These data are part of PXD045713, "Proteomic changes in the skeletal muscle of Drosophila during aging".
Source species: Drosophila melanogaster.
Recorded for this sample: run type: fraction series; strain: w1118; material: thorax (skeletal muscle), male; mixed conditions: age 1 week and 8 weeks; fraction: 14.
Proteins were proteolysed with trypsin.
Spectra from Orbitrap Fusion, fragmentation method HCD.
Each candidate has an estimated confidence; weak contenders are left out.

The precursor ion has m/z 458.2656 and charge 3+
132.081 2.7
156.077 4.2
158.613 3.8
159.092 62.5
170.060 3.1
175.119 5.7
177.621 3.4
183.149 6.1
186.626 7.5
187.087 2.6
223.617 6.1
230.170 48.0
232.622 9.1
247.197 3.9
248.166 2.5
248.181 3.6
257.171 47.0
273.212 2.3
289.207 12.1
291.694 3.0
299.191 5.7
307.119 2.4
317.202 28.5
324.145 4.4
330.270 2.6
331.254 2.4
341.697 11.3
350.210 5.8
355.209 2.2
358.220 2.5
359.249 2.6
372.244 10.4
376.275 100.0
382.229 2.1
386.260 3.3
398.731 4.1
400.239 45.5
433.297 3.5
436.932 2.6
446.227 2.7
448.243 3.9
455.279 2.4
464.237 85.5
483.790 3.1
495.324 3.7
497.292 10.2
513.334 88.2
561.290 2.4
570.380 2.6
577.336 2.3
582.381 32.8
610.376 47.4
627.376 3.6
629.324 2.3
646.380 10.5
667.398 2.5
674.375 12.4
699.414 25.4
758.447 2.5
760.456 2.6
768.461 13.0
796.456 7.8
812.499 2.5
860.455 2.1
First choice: [TMT6plex]-SM[Oxidation]PLWHK[TMT6plex] - 99%
PTMs: a TMT 6/10/11-plex tag on the N-terminus, oxidation on M2 and a TMT 6/10/11-plex tag on K7
Calculated monoisotopic mass: 1371.7739 Da
Share of listed intensity explained: 79%
Bonds covered: 6 of 6
Residues the ladder does not order: none
Matched peaks: {"Imm-W": 159.092, "cleaved tag": 230.170, "y2++": 257.171, "a1": 289.207, "b1": 317.202, "internal-WH": 324.145, "y3-NH3++": 341.697, "y3++": 350.210, "y1-NH3": 359.249, "y1": 376.275, "b2-CH4SO": 400.239, "prec-CH4SO+++": 436.932, "b2-H2O": 446.227, "y5++": 455.279, "b2": 464.237, "y2-H2O": 495.324, "b3-CH4SO": 497.292, "y2": 513.334, "b3": 561.290, "b4-CH4SO": 610.376, "a4": 646.380, "b4": 674.375, "y3": 699.414, "b5-CH4SO": 796.456, "y4": 812.499, "b5": 860.455}